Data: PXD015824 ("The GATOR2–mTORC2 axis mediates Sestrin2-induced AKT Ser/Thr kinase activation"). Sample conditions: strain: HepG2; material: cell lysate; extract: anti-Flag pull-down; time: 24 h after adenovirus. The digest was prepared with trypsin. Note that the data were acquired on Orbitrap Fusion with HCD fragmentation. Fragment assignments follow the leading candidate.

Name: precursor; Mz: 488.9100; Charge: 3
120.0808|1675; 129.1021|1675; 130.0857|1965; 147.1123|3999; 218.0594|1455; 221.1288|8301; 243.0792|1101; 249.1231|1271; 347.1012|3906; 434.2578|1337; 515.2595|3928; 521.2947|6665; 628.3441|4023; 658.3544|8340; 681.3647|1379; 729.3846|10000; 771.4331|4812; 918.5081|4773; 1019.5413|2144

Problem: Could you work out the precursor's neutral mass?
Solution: 1463.708 Da; that is (m/z − 1.00728) times 3.

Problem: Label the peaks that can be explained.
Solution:
ion	m/z
Imm-F	120.0808
y1-H2O	129.1021
y1-NH3	130.0857
y1	147.1123
C(cam)G internal	218.0594
TF-CO internal	221.1288
TF internal	249.1231
C(cam)GE internal	347.1012
y4	434.2578
y5	521.2947
y6	658.3544
y7	771.4331
y8	918.5081
y9	1019.5413

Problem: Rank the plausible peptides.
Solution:
1) VC(cam)GETFLHSSSLK | confident, 99%

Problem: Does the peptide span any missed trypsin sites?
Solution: Count: 0.

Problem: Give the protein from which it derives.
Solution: Paternally-expressed gene 3 protein (PEG3, Q9GZU2), residues 631 to 643.

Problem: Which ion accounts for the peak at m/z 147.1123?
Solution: The peak at m/z 147.1123 comes from y1, that is, the last residue (K), charge 1+.